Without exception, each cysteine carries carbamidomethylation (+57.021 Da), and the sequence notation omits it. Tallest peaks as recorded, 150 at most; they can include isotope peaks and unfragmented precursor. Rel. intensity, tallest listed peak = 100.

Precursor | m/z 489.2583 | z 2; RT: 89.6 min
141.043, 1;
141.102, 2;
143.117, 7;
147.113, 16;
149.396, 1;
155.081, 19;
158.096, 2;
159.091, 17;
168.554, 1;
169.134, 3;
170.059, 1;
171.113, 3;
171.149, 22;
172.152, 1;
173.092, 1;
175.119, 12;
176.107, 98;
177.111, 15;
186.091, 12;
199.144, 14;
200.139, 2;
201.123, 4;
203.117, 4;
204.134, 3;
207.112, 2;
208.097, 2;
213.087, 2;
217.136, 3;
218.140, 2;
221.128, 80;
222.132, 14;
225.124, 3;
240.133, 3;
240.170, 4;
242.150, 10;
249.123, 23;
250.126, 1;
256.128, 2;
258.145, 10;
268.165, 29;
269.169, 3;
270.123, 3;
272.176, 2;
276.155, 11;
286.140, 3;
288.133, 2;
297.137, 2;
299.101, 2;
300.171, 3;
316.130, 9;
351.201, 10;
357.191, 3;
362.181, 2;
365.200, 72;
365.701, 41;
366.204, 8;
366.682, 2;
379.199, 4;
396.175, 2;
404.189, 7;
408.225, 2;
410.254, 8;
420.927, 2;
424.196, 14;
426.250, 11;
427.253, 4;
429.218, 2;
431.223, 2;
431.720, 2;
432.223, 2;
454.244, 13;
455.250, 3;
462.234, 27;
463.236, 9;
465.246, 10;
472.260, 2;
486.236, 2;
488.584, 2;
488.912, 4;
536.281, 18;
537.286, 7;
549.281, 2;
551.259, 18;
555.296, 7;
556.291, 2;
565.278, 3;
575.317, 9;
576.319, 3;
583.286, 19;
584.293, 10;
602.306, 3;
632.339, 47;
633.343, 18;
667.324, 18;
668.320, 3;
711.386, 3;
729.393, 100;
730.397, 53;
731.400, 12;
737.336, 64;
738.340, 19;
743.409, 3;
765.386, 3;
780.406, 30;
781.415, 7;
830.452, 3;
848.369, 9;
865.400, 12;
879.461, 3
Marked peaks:
729.393	y6
221.128	a2
365.200	y6++
730.397	y6 iso1
632.339	y5
365.701	y6++ iso1
268.165	internal-PGL
462.234	y3
249.123	b2
155.081	internal-PG
583.286	internal-PGLWE
633.343	y5 iso1
159.091	immonium W
147.113	y1
222.132	a2 iso1
454.244	internal-PGLW
731.400	y6 iso2
276.155	y2
584.293	internal-PGLWE iso1
258.145	y2-H2O
316.130	internal-WE
575.317	y4
463.236	y3 iso1
366.204	y6++ iso2
143.117	internal-GL-CO
711.386	y6-H2O
300.171	internal-LW
455.250	internal-PGLW iso1
171.113	internal-GL
269.169	internal-PGL iso1
357.191	internal-GLW
576.319	y4 iso1
486.236	internal-GLWE
288.133	internal-WE-CO
256.128	internal-TPG
272.176	internal-LW-CO
250.126	b2 iso1
Suggested sequence: FTPGLWEK (prob. 0.99)
PTMs: none
Calculated mass: 976.5018 Da
Matched intensity: 55%
Bonds covered: 6 of 7
Residues whose order the peaks leave open: F1-T2

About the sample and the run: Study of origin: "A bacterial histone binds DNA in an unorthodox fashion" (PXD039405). Conditions of this sample: organism: Bdellovibrio bacteriovorus; material: cells; extract: whole cell extract; method: Q Exactive, HCD, 120 min gradient. The proteins had been digested by trypsin. MS/MS fragmentation: HCD.